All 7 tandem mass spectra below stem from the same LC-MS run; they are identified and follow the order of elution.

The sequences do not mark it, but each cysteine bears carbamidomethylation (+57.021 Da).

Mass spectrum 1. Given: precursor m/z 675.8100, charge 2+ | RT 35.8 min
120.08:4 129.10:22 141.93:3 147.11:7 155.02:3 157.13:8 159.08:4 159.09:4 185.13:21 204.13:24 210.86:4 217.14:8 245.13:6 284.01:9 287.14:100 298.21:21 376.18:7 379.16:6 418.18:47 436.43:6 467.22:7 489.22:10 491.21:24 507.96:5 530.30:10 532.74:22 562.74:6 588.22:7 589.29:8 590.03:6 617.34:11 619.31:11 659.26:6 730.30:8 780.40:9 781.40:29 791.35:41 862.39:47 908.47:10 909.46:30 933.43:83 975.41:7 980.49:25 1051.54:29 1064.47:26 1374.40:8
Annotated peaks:
129.10: y1-H2O
147.11: y1
204.13: y2
217.14: internal LM-CO
245.13: internal LM
287.14: b2
376.18: y4
418.18: b3
467.22: y10++
489.22: b4
491.21: y5
532.74: y11++
619.31: y6
791.35: y8
862.39: y9
933.43: y10
1064.47: y11
Proposed peptides:
- [+42.0106]-MLMAAGDKDGDGK	0.90
Chemical formula: C54H91N15O21S2
Organism: Homo sapiens

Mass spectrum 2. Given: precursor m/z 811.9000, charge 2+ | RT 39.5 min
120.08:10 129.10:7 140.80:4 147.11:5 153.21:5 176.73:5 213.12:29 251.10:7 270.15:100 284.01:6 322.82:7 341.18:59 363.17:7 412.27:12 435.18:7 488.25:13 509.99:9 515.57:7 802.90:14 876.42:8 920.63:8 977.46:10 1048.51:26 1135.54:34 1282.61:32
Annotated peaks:
120.08: immonium F
129.10: y1-H2O
147.11: y1
213.12: b2
270.15: b3
341.18: b4
363.17: internal GAFS
412.27: y3
488.25: b5
802.90: precursor-H2O++
876.42: y7
977.46: y8
1048.51: y9
1135.54: y10
1282.61: y11
Proposed peptides:
- [+42.0106]-AVGAFSATDSFDHKK	0.90
Chemical formula: C72H107N19O24
Organism: Homo sapiens

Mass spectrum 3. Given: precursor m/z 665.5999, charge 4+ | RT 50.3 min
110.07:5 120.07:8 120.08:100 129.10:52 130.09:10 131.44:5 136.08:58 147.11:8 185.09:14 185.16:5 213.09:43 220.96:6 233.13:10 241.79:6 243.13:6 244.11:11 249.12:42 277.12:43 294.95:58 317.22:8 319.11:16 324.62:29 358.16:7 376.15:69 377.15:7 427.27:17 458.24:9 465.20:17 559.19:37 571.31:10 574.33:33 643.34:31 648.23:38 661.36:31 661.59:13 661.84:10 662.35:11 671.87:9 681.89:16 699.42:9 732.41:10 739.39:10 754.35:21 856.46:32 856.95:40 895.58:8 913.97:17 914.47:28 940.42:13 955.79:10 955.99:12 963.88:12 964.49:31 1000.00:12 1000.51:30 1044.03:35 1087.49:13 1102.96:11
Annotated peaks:
110.07: immonium H
120.08: immonium F
129.10: y1-H2O
130.09: y1-NH3
147.11: y1
317.22: y3
427.27: b5
571.31: y14+++
574.33: b6
643.34: b7-H2O
661.36: b7
681.89: y11++
732.41: b8
739.39: y12++
856.46: y14++
913.97: y15++
914.47: y15++ isotope
955.99: y16-NH3++
964.49: y16++
1000.00: y17++
Proposed peptides:
- KAVGAFSATDSFDHKKFFQMVGLK	0.90
Chemical formula: C123H187N31O33S
Organism: Homo sapiens

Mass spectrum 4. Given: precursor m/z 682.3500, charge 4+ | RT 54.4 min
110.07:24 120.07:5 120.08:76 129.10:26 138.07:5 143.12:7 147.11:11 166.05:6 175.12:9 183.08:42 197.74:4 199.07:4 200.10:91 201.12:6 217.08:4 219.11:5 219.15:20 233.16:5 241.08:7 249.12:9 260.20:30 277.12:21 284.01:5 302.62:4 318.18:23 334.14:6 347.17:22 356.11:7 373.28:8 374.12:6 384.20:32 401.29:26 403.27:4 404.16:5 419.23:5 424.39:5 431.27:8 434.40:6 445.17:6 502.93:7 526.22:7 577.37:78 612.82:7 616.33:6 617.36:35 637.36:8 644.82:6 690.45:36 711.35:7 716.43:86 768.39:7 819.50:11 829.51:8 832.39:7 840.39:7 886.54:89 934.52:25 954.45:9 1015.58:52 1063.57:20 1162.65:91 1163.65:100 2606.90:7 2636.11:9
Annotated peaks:
110.07: immonium H
120.08: immonium F
129.10: y1-H2O
147.11: y1
219.15: a2
260.20: y2
318.18: internal GFI
356.11: internal EED-H2O
373.28: y3
374.12: internal EED
384.20: b3
431.27: internal LGFI
577.37: y5
690.45: y6
711.35: b12++
819.50: y7
934.52: y8
954.45: b16++
1063.57: y9
Proposed peptides:
- VFHM[+15.9949]LDKDKSGFIEEDELGFILK	0.90
Chemical formula: C125H192N28O38S
Organism: Homo sapiens

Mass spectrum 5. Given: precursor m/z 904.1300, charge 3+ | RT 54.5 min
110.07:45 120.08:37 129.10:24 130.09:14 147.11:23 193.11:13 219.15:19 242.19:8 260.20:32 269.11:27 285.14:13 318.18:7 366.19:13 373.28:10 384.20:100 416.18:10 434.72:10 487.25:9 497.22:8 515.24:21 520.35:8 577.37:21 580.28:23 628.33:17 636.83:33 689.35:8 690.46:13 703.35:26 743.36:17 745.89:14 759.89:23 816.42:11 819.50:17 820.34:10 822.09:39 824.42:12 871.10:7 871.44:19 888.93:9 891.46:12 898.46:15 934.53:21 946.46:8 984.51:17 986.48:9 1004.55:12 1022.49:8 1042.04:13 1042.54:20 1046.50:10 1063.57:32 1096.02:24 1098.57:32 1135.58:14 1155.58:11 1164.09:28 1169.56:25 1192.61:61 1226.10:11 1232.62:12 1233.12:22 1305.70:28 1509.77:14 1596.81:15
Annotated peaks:
110.07: immonium H
120.08: immonium F
129.10: y1-H2O
130.09: y1-NH3
147.11: y1
219.15: a2
242.19: y2-H2O
260.20: y2
269.11: internal HM
285.14: internal FH
318.18: internal GFI
366.19: b3-H2O
373.28: y3
384.20: b3
416.18: internal FHM
487.25: a4
497.22: internal HMLD
515.24: b4
520.35: y4
577.37: y5
628.33: b5
690.46: y6
703.35: b12++
743.36: b6
759.89: b13++
819.50: y7
822.09: y21+++
824.42: b14++
871.44: b7
888.93: b15++
898.46: precursor-NH3+++
934.53: y8
946.46: b16++
984.51: y17++
986.48: b8
1042.04: y18++
1042.54: y18++ isotope
1063.57: y9
1096.02: b19++
1098.57: y19++
1155.58: y20-NH3++
1164.09: y20++
1169.56: b20++
1192.61: y10
1226.10: b21++
1232.62: y21++
1233.12: y21++ isotope
1305.70: y11
1509.77: y13
1596.81: y14
Proposed peptides:
- VFHMLDKDKSGFIEEDELGFILK	0.99
Chemical formula: C125H192N28O37S
Organism: Homo sapiens

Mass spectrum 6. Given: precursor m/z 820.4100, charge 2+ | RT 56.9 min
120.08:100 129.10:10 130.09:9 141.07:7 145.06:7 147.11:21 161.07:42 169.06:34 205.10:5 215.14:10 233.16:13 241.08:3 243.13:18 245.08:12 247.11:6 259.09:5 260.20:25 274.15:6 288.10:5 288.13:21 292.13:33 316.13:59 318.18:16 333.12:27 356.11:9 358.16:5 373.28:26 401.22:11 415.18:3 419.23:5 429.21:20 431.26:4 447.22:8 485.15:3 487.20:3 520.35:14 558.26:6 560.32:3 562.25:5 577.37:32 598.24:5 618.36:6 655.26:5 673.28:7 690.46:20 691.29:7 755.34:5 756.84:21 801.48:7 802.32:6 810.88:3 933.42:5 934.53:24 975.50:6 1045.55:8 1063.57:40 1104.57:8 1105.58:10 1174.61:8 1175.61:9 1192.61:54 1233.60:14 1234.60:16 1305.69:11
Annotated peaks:
120.08: immonium F
129.10: y1-H2O
130.09: y1-NH3
147.11: y1
205.10: internal GF
215.14: internal IE-CO
241.08: internal EE-H2O
243.13: internal IE
245.08: internal ED
259.09: internal EE
260.20: y2
318.18: internal GFI
358.16: internal DEL
373.28: y3
415.18: internal DELG
431.26: internal LGFI
447.22: internal GFIE
487.20: internal IEED
520.35: y4
577.37: y5
690.46: y6
801.48: y7-H2O
934.53: y8
1045.55: y9-H2O
1063.57: y9
1174.61: y10-H2O
1175.61: y10-H2O isotope
1192.61: y10
1305.69: y11
Proposed peptides:
- [+43.0058]-SGFIEEDELGFILK	0.90
Chemical formula: C75H114N16O25
Organism: Homo sapiens

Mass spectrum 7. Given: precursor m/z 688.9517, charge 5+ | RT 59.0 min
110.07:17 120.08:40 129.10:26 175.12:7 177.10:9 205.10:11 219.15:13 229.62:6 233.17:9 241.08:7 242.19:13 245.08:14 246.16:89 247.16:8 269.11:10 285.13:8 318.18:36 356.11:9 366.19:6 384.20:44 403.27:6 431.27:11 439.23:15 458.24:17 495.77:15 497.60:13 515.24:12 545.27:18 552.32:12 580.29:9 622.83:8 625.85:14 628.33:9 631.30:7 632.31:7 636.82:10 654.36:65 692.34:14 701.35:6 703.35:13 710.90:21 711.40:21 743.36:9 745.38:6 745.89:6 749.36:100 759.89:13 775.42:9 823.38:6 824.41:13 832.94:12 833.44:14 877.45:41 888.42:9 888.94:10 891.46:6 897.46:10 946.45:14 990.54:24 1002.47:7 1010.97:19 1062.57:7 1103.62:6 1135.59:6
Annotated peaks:
110.07: immonium H
120.08: immonium F
175.12: y1
177.10: internal GF-CO
205.10: internal GF
219.15: a2
229.62: y4++
242.19: internal LK
245.08: internal ED
246.16: y2
269.11: internal HM
285.13: internal FH
318.18: internal GFI
366.19: b3-H2O
384.20: b3
431.27: internal LGFI
439.23: y8++
458.24: y4
495.77: y9++
515.24: b4
545.27: y5
552.32: y10++
625.85: y11++
628.33: b5
631.30: b16+++
654.36: y12++
692.34: y6
703.35: b12++
710.90: y13++
711.40: y13++ isotope
743.36: b6
749.36: y7
759.89: b13++
775.42: y14++
824.41: b14++
832.94: y15++
833.44: y15++ isotope
877.45: y8
888.94: b15++
897.46: y16++
946.45: b16++
990.54: y9
1010.97: b17++
1103.62: y10
Proposed peptides:
- VFHMLDKDKSGFIEEDELGFILKGFSPDAR	0.99
Chemical formula: C157H238N38O47S
Organism: Homo sapiens

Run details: The biological material was derived from Homo sapiens. The digestion used trypsin. For these spectra the fragmentation method was HCD.